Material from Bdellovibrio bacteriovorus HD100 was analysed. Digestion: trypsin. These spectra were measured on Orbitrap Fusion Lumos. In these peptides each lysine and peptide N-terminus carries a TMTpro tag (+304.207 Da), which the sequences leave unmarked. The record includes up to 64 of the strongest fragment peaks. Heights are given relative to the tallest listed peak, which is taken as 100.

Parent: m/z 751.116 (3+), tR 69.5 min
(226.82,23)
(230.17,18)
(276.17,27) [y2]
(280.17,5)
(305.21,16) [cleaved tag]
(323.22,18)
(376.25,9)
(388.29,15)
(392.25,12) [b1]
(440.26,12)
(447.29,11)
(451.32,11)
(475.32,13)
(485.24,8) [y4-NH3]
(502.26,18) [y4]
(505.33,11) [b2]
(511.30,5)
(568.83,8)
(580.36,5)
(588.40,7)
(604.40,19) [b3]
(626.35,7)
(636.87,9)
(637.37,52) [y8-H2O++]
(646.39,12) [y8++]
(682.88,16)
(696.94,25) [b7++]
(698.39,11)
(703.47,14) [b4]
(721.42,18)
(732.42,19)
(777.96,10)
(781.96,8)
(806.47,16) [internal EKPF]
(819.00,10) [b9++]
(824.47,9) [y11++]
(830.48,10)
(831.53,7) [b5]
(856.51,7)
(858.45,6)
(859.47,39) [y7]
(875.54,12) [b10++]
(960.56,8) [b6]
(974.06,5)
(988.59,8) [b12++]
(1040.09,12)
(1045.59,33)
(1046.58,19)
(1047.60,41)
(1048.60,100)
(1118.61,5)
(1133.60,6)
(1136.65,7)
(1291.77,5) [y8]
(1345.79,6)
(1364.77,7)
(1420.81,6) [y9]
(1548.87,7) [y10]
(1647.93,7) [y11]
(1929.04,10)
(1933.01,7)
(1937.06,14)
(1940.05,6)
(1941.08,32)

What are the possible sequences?
SIVVQEKPFLPETR
Estimated probability: 0.99

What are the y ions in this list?
y2, y4, y7, y8, y9, y10 and y11.